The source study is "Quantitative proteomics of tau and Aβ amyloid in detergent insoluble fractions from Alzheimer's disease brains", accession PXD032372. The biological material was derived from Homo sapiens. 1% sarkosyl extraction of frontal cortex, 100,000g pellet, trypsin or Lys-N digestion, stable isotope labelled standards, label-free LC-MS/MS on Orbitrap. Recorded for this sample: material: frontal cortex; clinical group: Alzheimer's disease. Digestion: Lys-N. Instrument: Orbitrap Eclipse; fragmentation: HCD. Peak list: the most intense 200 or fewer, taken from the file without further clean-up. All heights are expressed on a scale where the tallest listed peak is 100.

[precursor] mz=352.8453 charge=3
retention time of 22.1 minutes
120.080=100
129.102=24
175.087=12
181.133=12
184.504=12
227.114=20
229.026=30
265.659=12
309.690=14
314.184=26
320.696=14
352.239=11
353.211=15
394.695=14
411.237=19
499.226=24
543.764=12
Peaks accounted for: [(120.080, "immonium F"), (227.114, "y2"), (314.184, "b3"), (411.237, "b4"), (499.226, "y6")]
ID: KANPFGGASHA
Certainty: very likely, 90%
Modifications: none | Elemental formula: C46H69N15O14 | Precursor mass error: -0.7 ppm | Explained intensity: 51% | From protein: Small ribosomal subunit protein uS12 (RPS23, P62266) | Protein positions: 37-47 | Species: Homo sapiens | Residues whose order the peaks leave open: K1-N3, G6-S9, H10-A11